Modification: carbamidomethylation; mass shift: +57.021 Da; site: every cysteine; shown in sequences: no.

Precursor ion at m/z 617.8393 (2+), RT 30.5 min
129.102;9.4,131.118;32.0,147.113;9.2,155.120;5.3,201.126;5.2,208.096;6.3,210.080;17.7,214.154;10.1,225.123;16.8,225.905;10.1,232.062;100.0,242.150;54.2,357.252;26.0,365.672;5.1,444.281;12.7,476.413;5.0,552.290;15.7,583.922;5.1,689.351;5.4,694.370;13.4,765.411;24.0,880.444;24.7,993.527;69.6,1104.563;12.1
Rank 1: LQLDASYSPIK
P(correct): 99%
Mods: none; Theoretical neutral mass: 1233.6605 Da; Precursor mass error: +2.9 ppm; Share of listed intensity explained: 60%; Bond coverage: 7 of 10; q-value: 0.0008
What each peak is:
| m/z | ion |
|---|---|
| 993.53 | y(9) |
| 242.15 | b(2) |
| 357.25 | y(3) |
| 880.44 | y(8) |
| 765.41 | y(7) |
| 225.12 | b(2)-17 |
| 552.29 | y(10)-18^2+ |
| 694.37 | y(6) |
| 444.28 | y(4) |
| 1104.56 | y(10)-17 |
| 214.15 | a(2) |
| 129.10 | y(1)-18 |
| 147.11 | y(1) |

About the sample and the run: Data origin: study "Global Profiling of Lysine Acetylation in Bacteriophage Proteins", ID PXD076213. Digested with trypsin. Run on Q Exactive HF, fragmented with HCD.